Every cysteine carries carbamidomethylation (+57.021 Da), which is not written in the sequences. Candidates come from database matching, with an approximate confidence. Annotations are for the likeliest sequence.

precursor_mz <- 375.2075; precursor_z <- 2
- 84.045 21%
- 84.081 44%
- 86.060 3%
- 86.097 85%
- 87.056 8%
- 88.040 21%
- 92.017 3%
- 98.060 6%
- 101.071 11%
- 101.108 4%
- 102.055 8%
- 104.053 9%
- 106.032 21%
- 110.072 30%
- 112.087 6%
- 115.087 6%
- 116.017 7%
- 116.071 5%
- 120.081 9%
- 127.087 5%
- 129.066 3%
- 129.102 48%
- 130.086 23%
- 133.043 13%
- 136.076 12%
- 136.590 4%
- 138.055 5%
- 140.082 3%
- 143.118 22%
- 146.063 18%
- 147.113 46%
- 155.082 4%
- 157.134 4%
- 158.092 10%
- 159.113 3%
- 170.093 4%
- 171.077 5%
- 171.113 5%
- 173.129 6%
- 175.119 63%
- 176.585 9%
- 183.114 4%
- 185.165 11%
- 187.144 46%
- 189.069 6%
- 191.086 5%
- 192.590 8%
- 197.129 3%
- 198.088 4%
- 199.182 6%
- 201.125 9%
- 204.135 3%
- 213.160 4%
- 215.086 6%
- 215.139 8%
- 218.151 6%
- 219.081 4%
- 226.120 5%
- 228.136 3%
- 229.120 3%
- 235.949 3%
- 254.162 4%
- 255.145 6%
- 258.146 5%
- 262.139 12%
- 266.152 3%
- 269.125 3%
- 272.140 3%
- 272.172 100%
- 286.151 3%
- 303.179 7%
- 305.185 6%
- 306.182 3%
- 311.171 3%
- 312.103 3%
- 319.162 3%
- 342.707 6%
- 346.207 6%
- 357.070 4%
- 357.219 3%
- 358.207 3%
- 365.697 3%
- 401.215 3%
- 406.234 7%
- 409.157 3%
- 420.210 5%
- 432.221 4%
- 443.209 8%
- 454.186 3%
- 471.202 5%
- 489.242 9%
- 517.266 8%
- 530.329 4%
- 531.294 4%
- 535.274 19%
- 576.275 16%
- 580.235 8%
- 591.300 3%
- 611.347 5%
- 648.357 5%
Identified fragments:
- imm E-H2O, 84.045
- imm K-NH3, 84.081
- imm L/I, 86.097
- imm K, 101.108
- imm E, 102.055
- y1-H2O, 129.102
- y1-NH3, 130.086
- y1, 147.113
- a2, 187.144
- b2-H2O, 197.129
- y2-NH3, 201.125
- b2, 215.139
- y2, 218.151
- y3, 305.185
- y4, 406.234
- y5-H2O, 517.266
- y5, 535.274
- y6, 648.357
Best match: TLETSAK
Confidence in the match: confident, 99%
Chemical formula: C31H56N8O13
Matched intensity: 37%
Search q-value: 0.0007
From protein: Laminin subunit alpha (A0A8R2LYW9)
Location: 2171-2177
Species: Bombyx mori
Measured neutral mass: 748.400 Da

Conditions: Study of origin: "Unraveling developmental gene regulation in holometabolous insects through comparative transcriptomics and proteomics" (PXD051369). The specimen is from Bombyx mori. Experimental condition: material: whole animal; time: pupa, day 3 post-pupation; stage: pupa. The peptides result from digestion with trypsin. The fragmentation method was HCD, and the measurements were made on Orbitrap Exploris 480.